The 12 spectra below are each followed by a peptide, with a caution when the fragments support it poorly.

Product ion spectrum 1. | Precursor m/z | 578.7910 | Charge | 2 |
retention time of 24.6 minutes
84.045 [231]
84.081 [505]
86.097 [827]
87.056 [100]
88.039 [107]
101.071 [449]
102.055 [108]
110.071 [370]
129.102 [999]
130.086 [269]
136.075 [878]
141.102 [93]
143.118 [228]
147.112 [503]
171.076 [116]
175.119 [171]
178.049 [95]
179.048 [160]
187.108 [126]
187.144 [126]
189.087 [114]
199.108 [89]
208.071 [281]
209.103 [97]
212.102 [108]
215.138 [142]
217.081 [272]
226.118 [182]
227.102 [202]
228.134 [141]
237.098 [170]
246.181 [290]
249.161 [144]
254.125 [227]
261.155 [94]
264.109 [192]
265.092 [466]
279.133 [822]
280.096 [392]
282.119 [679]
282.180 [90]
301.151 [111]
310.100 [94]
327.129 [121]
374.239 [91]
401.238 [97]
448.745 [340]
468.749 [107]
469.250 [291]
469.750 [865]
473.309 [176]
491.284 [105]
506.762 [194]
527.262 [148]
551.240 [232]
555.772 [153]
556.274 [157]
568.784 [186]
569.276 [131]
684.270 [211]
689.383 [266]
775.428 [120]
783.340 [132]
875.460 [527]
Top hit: (cam)-SHWTDVQVK [0.65]; else SH(cam)WTDVQVK [0.05]; else something else [0.30]
Precursor neutral mass: 1155.567 Da
Annotation, taking the likeliest candidate: 84.05 -> Q-NH3 immonium | 84.08 -> K-NH3 immonium | 88.04 -> D immonium | 101.07 -> Q immonium | 110.07 -> H immonium | 129.10 -> y(1)-H2O | 130.09 -> y(1)-NH3 | 147.11 -> y(1) | 246.18 -> y(2) | 254.13 -> a(2) | 264.11 -> b(2)-H2O | 282.12 -> b(2) | 374.24 -> y(3) | 473.31 -> y(4) | 506.76 -> y(8)^2+ | 551.24 -> b(4)-H2O | 684.27 -> b(5) | 689.38 -> y(6) | 783.34 -> b(6) | 875.46 -> y(7)

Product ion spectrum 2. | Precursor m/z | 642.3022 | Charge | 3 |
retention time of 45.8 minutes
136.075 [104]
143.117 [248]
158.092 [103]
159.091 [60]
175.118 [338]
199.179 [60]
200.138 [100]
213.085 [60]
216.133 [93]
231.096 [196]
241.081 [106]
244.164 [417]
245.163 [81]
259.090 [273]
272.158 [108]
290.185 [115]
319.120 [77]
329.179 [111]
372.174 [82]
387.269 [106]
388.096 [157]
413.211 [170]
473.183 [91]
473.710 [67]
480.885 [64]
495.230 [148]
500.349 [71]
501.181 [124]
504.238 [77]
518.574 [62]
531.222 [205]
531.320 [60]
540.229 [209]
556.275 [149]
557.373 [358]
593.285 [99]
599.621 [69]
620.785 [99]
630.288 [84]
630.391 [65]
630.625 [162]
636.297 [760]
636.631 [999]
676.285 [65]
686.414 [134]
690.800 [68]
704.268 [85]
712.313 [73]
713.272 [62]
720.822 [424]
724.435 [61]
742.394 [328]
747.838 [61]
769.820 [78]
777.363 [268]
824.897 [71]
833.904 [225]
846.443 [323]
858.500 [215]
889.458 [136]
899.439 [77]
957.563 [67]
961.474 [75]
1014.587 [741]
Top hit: EELIAELQDC(cam)EGLIVR with a calcium ion in place of two protons (+37.947 Da); the site is not settled [0.90]
Protein match: D-3-phosphoglycerate dehydrogenase (PHGDH, O43175)
Precursor neutral mass: 1923.885 Da
Annotation: 158.09 -> y(1)-NH3 | 175.12 -> y(1) | 231.10 -> a(2) | 241.08 -> b(2)-H2O | 259.09 -> b(2) | 372.17 -> b(3) | 387.27 -> y(3) | 500.35 -> y(4) | 518.57 -> y(13)^3+ | 556.28 -> y(14)^3+ | 557.37 -> y(5) | 636.30 -> precursor-H2O^3+ | 636.63 -> precursor-NH3^3+ | 686.41 -> y(6) | 712.31 -> y(12)-NH3^2+ | 720.82 -> y(12)^2+ | 777.36 -> y(13)^2+ | 824.90 -> y(14)-H2O^2+ | 833.90 -> y(14)^2+ | 846.44 -> y(7) | 961.47 -> y(8)

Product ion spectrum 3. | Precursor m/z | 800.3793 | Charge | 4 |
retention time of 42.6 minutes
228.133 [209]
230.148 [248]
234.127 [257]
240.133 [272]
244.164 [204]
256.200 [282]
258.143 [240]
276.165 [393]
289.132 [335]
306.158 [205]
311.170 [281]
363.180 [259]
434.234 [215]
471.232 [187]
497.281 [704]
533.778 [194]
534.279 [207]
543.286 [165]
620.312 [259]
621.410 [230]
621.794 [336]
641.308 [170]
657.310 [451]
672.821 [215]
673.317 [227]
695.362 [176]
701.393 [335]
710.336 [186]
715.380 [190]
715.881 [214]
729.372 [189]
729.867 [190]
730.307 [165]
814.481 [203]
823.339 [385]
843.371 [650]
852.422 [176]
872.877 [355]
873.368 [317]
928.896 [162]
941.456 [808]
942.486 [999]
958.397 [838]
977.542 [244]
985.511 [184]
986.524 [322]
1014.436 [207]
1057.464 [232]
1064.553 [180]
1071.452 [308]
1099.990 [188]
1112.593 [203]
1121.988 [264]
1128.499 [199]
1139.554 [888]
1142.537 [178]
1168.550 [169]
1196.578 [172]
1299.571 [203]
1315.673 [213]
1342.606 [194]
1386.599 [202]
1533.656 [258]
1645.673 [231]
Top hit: (cam)-WFESSGIHVAALVVGEC(cam)C(cam)PTPSHWSATR [0.30]; else WFESSGIH(cam)VAALVVGEC(cam)C(cam)PTPSHWSATR [0.05]; else something else [0.65]
Precursor neutral mass: 3197.488 Da
Annotation, taking the likeliest candidate: 240.13 -> internal-SGI-H2O | 258.14 -> internal-SGI | 276.17 -> y(2) | 363.18 -> a(2) | 434.23 -> y(4) | 471.23 -> y(8)^2+ | 620.31 -> y(5) | 621.79 -> b(11)^2+ | 730.31 -> y(12)^2+ | 823.34 -> y(14)^2+ | 872.88 -> y(15)^2+ | 941.46 -> y(8) | 1139.55 -> y(10) | 1299.57 -> y(11) | 1645.67 -> y(14)

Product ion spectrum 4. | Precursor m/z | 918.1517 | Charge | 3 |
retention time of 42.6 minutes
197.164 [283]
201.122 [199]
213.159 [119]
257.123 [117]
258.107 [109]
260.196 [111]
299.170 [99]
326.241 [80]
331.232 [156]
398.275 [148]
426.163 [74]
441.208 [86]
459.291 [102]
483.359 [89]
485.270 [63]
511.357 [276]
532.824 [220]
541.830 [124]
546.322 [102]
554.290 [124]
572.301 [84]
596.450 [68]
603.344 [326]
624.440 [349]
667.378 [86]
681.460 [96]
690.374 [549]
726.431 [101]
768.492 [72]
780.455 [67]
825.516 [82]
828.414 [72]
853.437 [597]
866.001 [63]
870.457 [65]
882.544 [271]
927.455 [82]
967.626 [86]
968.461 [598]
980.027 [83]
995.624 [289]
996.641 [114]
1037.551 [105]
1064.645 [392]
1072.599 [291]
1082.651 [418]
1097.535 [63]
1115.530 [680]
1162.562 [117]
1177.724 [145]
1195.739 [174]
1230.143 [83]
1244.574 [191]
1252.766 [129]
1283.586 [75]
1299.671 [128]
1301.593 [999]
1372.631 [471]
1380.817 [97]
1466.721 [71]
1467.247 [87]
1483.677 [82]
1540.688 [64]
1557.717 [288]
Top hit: (cam)-KVLILGSGGLSIGQAGEFDYSGSQAIK [0.65]; else K(cam)VLILGSGGLSIGQAGEFDYSGSQAIK [0.05]; else something else [0.30]
Precursor neutral mass: 2751.433 Da
Annotation, taking the likeliest candidate: 201.12 -> internal-LS | 213.16 -> internal-VL | 257.12 -> internal-GQA | 258.11 -> internal-AGE | 260.20 -> y(2) | 299.17 -> internal-IGQ | 326.24 -> internal-VLI | 331.23 -> y(3) | 398.28 -> b(3) | 426.16 -> internal-FDY | 459.29 -> y(4) | 511.36 -> b(4) | 532.82 -> b(11)-H2O^2+ | 541.83 -> b(11)^2+ | 546.32 -> y(5) | 596.45 -> a(5) | 603.34 -> y(6) | 624.44 -> b(5) | 681.46 -> b(6) | 690.37 -> y(7) | 726.43 -> b(15)^2+ | 768.49 -> b(7) | 825.52 -> b(8) | 853.44 -> y(8) | 882.54 -> b(9) | 927.46 -> y(18)-NH3^2+ | 967.63 -> a(10) | 968.46 -> y(9) | 995.62 -> b(10) | 1064.65 -> b(11)-H2O | 1082.65 -> b(11) | 1115.53 -> y(10) | 1177.72 -> b(12)-H2O | 1195.74 -> b(12) | 1244.57 -> y(11) | 1252.77 -> b(13) | 1283.59 -> y(12)-H2O | 1301.59 -> y(12) | 1372.63 -> y(13) | 1380.82 -> b(14) | 1483.68 -> y(14)-NH3 | 1540.69 -> y(15)-NH3 | 1557.72 -> y(15)

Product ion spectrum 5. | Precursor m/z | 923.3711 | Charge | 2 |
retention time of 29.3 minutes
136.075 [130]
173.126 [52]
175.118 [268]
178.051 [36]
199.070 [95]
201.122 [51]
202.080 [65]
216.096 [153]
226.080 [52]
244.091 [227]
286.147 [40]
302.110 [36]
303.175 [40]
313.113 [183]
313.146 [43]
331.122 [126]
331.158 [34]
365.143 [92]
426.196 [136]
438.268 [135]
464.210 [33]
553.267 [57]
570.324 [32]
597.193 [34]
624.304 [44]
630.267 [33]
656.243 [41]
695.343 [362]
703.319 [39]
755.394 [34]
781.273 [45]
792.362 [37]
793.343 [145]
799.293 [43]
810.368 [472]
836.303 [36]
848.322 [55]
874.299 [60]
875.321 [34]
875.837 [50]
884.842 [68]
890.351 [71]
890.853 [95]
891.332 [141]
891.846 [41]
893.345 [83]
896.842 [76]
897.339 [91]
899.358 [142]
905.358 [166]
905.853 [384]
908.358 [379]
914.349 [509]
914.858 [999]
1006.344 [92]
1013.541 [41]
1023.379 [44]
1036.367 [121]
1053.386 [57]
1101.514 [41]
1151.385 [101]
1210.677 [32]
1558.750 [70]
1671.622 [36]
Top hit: NSYVAGQYDDAASYQR plus a calcium ion in place of two protons (+37.947 Da), site not determined [0.90]
Protein match: Glucose-6-phosphate 1-dehydrogenase (G6PD, P11413)
Precursor neutral mass: 1844.728 Da
Annotation: 136.08 -> Y immonium | 175.12 -> y(1) | 202.08 -> b(2) | 286.15 -> y(2)-NH3 | 303.18 -> y(2) | 365.14 -> b(3) | 464.21 -> b(4) | 553.27 -> y(4) | 624.30 -> y(5) | 656.24 -> y(11)^2+ | 695.34 -> y(6) | 792.36 -> y(7)-H2O | 793.34 -> y(7)-NH3 | 810.37 -> y(7) | 914.35 -> precursor-H2O^2+ | 914.86 -> precursor-NH3^2+ | 1036.37 -> b(9) | 1151.39 -> b(10) | 1671.62 -> b(15)

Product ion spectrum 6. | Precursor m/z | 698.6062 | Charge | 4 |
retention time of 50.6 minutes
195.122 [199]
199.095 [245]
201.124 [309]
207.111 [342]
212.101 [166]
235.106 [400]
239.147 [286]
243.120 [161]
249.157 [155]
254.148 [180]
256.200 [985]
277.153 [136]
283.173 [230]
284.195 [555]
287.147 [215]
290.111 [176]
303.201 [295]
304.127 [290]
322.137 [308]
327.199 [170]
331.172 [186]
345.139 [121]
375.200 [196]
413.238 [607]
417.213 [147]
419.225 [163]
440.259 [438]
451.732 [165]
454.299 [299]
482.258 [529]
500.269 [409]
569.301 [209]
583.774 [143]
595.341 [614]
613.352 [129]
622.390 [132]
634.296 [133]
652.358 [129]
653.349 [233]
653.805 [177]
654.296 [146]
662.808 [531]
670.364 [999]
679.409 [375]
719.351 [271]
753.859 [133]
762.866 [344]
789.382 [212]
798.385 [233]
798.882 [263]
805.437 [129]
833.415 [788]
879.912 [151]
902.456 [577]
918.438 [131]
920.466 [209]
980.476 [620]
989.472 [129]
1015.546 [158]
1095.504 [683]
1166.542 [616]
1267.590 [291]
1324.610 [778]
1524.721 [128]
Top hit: (cam)-LLESLGYSLYASLGTADFYTEHGVK [0.70]; else something else [0.30]
Precursor neutral mass: 2790.396 Da
Annotation: 201.12 -> internal-SL | 207.11 -> internal-YA-CO | 235.11 -> internal-YA | 249.16 -> internal-LY-CO | 256.20 -> a(2) | 277.15 -> internal-LY | 284.20 -> b(2) | 303.20 -> y(3) | 304.13 -> internal-YAS-H2O | 322.14 -> internal-YAS | 345.14 -> internal-GTAD | 413.24 -> b(3) | 417.21 -> y(7)^2+ | 440.26 -> y(4) | 482.26 -> b(4)-H2O | 500.27 -> b(4) | 569.30 -> y(5) | 583.77 -> y(10)^2+ | 595.34 -> b(5)-H2O | 613.35 -> b(5) | 634.30 -> y(11)^2+ | 652.36 -> b(6)-H2O | 653.81 -> y(12)-H2O^2+ | 654.30 -> y(12)-NH3^2+ | 662.81 -> y(12)^2+ | 719.35 -> y(13)^2+ | 753.86 -> y(14)-H2O^2+ | 762.87 -> y(14)^2+ | 789.38 -> y(15)-H2O^2+ | 798.39 -> y(15)^2+ | 798.88 -> y(15)^2+ isotope | 833.42 -> y(7) | 879.91 -> y(16)^2+ | 902.46 -> b(8)-H2O | 920.47 -> b(8) | 980.48 -> y(8) | 1015.55 -> b(9)-H2O | 1095.50 -> y(9) | 1166.54 -> y(10) | 1267.59 -> y(11) | 1324.61 -> y(12) | 1524.72 -> y(14)

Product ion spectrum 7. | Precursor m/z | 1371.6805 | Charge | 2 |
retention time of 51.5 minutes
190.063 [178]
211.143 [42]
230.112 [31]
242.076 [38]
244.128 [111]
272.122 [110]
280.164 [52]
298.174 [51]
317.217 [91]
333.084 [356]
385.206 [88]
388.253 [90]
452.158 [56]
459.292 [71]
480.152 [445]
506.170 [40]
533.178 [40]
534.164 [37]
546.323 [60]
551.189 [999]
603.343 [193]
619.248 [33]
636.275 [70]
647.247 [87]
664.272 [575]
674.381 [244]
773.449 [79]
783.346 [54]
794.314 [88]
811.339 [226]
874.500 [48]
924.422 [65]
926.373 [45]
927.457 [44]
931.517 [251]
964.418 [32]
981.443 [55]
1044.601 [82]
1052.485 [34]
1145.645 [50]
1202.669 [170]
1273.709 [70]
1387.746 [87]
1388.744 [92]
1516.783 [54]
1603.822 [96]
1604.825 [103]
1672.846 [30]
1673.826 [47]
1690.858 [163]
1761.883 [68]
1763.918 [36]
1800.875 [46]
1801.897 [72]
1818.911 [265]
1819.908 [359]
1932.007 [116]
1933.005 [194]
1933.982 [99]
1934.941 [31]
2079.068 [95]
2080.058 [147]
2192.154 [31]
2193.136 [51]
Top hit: (cam)-C(cam)DFALFLGASSENAGTLGTVAGSAAGLK [0.70]; else something else [0.30]
Precursor neutral mass: 2741.346 Da
Annotation: 190.06 -> a(1) | 230.11 -> internal-AGT | 317.22 -> y(3) | 333.08 -> b(2) | 388.25 -> y(4) | 452.16 -> a(3) | 459.29 -> y(5) | 480.15 -> b(3) | 533.18 -> b(4)-H2O | 546.32 -> y(6) | 551.19 -> b(4) | 603.34 -> y(7) | 636.28 -> a(5) | 664.27 -> b(5) | 674.38 -> y(8) | 773.45 -> y(9) | 783.35 -> a(6) | 811.34 -> b(6) | 874.50 -> y(10) | 924.42 -> b(7) | 931.52 -> y(11) | 981.44 -> b(8) | 1044.60 -> y(12) | 1052.49 -> b(9) | 1145.65 -> y(13) | 1202.67 -> y(14) | 1273.71 -> y(15) | 1387.75 -> y(16) | 1388.74 -> y(16) isotope | 1516.78 -> y(17) | 1603.82 -> y(18) | 1604.83 -> y(18) isotope | 1672.85 -> y(19)-H2O | 1673.83 -> y(19)-NH3 | 1690.86 -> y(19) | 1761.88 -> y(20) | 1801.90 -> y(21)-NH3 | 1818.91 -> y(21) | 1819.91 -> y(21) isotope | 1932.01 -> y(22) | 1933.01 -> y(22) isotope | 2079.07 -> y(23) | 2080.06 -> y(23) isotope | 2192.15 -> y(24)

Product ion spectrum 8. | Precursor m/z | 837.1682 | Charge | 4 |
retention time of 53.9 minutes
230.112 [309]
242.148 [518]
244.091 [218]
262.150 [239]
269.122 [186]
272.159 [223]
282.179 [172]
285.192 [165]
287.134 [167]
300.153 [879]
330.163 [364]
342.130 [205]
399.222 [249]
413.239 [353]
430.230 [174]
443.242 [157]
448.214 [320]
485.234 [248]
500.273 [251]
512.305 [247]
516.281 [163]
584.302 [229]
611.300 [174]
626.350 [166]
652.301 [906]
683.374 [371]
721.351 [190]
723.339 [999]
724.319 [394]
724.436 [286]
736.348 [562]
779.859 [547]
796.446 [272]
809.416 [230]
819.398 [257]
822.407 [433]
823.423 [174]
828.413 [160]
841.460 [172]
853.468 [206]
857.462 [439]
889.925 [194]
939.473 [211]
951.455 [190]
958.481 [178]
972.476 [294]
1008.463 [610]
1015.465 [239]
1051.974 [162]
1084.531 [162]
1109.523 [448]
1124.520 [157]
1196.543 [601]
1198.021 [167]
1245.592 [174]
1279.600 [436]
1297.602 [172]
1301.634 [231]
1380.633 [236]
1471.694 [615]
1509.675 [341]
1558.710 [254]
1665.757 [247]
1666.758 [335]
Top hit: ADIIVSELLGSFADNELSPEC(cam)LDGAQH(cam)FLK [0.35]; else something else [0.65]
Precursor neutral mass: 3344.644 Da
Annotation: 244.09 -> internal-DGA | 272.16 -> a(3) | 300.15 -> b(3) | 330.16 -> internal-SEL | 413.24 -> b(4) | 512.31 -> b(5) | 736.35 -> y(12)^2+ | 779.86 -> y(13)^2+ | 819.40 -> y(29)^4+ | 841.46 -> b(8) | 857.46 -> y(7) | 972.48 -> y(8) | 1015.47 -> y(17)^2+ | 1124.52 -> y(19)^2+ | 1196.54 -> y(21)^2+ | 1245.59 -> y(10) | 1471.69 -> y(12) | 1558.71 -> y(13)

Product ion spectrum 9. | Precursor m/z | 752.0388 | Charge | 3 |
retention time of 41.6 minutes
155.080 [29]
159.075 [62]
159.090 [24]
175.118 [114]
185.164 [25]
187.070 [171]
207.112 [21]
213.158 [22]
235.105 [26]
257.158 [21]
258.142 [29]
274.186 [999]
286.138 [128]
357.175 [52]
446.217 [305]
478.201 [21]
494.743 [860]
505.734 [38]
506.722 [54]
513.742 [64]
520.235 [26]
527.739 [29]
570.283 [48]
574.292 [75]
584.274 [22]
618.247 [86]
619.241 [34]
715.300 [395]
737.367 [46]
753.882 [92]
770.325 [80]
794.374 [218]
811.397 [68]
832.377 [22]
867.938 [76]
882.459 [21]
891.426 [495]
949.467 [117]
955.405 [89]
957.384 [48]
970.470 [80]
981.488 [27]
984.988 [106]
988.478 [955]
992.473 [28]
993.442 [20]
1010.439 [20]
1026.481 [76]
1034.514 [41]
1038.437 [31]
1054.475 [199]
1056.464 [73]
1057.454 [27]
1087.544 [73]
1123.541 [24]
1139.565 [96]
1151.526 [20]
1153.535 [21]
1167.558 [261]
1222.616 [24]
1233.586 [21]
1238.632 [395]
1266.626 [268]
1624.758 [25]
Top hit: GEVAYIDGQVLVPPGYGQDVR + a sodium ion in place of a proton (+21.982 Da) (site open) [0.90]
Protein match: Multifunctional protein CAD (CAD, P27708)
Precursor neutral mass: 2253.095 Da
Annotation: 155.08 -> internal-PG | 159.08 -> a(2) | 175.12 -> y(1) | 185.16 -> internal-VL-CO | 187.07 -> b(2) | 207.11 -> internal-AY-CO | 213.16 -> internal-VL | 235.11 -> internal-AY | 257.16 -> y(2)-NH3 | 258.14 -> a(3) | 274.19 -> y(2) | 286.14 -> b(3) | 357.18 -> b(4) | 446.22 -> y(8)^2+ | 494.74 -> y(9)^2+ | 520.24 -> b(5) | 574.29 -> y(5) | 618.25 -> internal-PGYGQD | 770.33 -> b(7) | 794.37 -> y(7) | 811.40 -> y(15)^2+ | 867.94 -> y(16)^2+ | 891.43 -> y(8) | 949.47 -> y(17)^2+ | 955.41 -> b(9) | 970.47 -> y(9)-H2O | 984.99 -> y(18)^2+ | 988.48 -> y(9) | 1026.48 -> a(10) | 1034.51 -> y(19)^2+ | 1054.48 -> b(10) | 1087.54 -> y(10) | 1139.57 -> a(11) | 1167.56 -> b(11) | 1238.63 -> a(12) | 1266.63 -> b(12)

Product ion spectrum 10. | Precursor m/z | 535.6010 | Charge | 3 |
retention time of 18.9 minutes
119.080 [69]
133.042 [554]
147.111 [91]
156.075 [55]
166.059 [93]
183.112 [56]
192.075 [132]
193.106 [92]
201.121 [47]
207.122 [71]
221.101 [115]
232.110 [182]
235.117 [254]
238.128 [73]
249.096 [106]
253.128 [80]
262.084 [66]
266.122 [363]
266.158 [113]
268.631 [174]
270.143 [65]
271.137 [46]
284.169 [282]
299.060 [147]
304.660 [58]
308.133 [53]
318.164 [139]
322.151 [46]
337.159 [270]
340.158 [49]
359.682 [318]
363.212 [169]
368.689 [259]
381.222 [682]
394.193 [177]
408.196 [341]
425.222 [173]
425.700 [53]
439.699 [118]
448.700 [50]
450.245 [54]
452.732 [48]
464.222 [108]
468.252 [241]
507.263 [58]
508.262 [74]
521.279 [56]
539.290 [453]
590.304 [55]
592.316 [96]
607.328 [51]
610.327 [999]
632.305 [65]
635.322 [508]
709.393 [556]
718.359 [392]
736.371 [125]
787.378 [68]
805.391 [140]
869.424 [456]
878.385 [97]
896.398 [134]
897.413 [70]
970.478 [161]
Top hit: (cam)-AHAAQVTC(cam)VAASPHK [0.60]; else AH(cam)AAQVTC(cam)VAASPHK [0.15]; else something else [0.25]
Precursor neutral mass: 1603.781 Da
Annotation, taking the likeliest candidate: 133.04 -> C(cam) immonium | 147.11 -> y(1) | 183.11 -> internal-VT-H2O | 201.12 -> internal-VT | 207.12 -> internal-PH-CO | 235.12 -> internal-PH | 238.13 -> a(2) | 262.08 -> internal-TC(cam) | 266.12 -> b(2) | 266.16 -> y(2)-H2O | 268.63 -> b(5)^2+ | 271.14 -> internal-AAQ | 284.17 -> y(2) | 318.16 -> b(6)^2+ | 322.15 -> internal-SPH | 337.16 -> b(3) | 359.68 -> b(7)-H2O^2+ | 363.21 -> y(3)-H2O | 368.69 -> b(7)^2+ | 381.22 -> y(3) | 408.20 -> b(4) | 439.70 -> b(8)-H2O^2+ | 448.70 -> b(8)^2+ | 450.25 -> y(4)-H2O | 468.25 -> y(4) | 521.28 -> y(5)-H2O | 539.29 -> y(5) | 592.32 -> y(6)-H2O | 607.33 -> a(6) | 610.33 -> y(6) | 635.32 -> b(6) | 709.39 -> y(7) | 718.36 -> b(7)-H2O | 736.37 -> b(7) | 869.42 -> y(8) | 878.39 -> b(8)-H2O | 896.40 -> b(8) | 970.48 -> y(9)

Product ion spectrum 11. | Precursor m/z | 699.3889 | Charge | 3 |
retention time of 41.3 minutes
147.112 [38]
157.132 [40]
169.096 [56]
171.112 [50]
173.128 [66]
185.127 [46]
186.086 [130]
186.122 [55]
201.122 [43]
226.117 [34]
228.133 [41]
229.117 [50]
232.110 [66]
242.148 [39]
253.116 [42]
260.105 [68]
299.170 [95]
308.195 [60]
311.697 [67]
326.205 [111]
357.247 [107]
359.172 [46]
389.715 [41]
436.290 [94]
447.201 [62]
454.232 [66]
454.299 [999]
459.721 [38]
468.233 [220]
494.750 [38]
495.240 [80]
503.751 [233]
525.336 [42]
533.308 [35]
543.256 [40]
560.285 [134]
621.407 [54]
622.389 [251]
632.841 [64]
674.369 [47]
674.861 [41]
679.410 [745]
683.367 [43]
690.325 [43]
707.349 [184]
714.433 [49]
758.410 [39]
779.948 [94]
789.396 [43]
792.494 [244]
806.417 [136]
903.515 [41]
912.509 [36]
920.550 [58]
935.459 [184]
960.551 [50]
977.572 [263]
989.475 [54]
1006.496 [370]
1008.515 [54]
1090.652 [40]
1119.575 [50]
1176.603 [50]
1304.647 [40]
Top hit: (cam)-C(cam)TKLFVEALGQIGPAPPLK [0.60]; else C(cam)TK(cam)LFVEALGQIGPAPPLK [0.10]; else something else [0.30]
Precursor neutral mass: 2095.145 Da
Annotation, taking the likeliest candidate: 147.11 -> y(1) | 157.13 -> internal-AL-CO | 169.10 -> internal-PA | 171.11 -> internal-LG | 185.13 -> internal-AL | 186.09 -> internal-GQ | 201.12 -> internal-VE-CO | 226.12 -> internal-GPA | 229.12 -> internal-VE | 242.15 -> internal-QI | 299.17 -> internal-LGQ | 308.20 -> internal-PPL | 311.70 -> y(6)^2+ | 357.25 -> y(3) | 436.29 -> y(4)-H2O | 447.20 -> b(3) | 454.30 -> y(4) | 459.72 -> b(7)-NH3^2+ | 468.23 -> b(7)^2+ | 494.75 -> b(8)-H2O^2+ | 495.24 -> b(8)-NH3^2+ | 503.75 -> b(8)^2+ | 525.34 -> y(5) | 543.26 -> b(4)-NH3 | 560.29 -> b(4) | 622.39 -> y(6) | 679.41 -> y(7) | 690.33 -> b(5)-NH3 | 707.35 -> b(5) | 789.40 -> b(6)-NH3 | 792.49 -> y(8) | 806.42 -> b(6) | 903.52 -> y(9)-NH3 | 920.55 -> y(9) | 935.46 -> b(7) | 960.55 -> y(10)-NH3 | 977.57 -> y(10) | 989.48 -> b(8)-NH3 | 1006.50 -> b(8) | 1090.65 -> y(11) | 1119.58 -> b(9) | 1176.60 -> b(10) | 1304.65 -> b(11)

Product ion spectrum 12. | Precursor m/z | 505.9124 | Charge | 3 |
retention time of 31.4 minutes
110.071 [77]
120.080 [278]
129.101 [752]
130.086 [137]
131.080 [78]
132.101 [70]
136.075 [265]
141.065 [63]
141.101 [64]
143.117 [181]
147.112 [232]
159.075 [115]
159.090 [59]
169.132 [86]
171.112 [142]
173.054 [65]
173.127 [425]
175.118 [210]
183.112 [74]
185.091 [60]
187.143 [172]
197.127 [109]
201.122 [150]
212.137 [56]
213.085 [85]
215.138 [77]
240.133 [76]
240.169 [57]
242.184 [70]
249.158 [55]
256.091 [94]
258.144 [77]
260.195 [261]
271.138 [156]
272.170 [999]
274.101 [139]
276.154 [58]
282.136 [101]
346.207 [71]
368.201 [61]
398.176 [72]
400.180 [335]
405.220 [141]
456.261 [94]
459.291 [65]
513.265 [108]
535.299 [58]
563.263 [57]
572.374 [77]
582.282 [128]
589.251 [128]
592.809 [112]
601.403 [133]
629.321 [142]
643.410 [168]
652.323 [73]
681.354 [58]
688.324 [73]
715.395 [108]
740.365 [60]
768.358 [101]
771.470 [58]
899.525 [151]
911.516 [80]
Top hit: (cam)-VNEISVEVDSDPR [0.70]; else something else [0.30]
Precursor neutral mass: 1514.715 Da
Annotation: 129.10 -> a(1) | 175.12 -> y(1) | 271.14 -> b(2) | 272.17 -> y(2) | 400.18 -> b(3) | 513.27 -> b(4) | 582.28 -> b(5)-H2O | 589.25 -> y(5) | 681.35 -> b(6)-H2O | 688.32 -> y(6)

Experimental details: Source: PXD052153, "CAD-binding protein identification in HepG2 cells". The biological source of the sample is Homo sapiens. The sample: strain: HepG2; material: cell lysate; genotype: stable expression of FLAG-tagged CAD; treatment: pull-down with bait FLAG-CAD; extract: anti-FLAG M2 affinity purification, on-bead tryptic digest. Cleaved with trypsin. Setup: Q Exactive, HCD.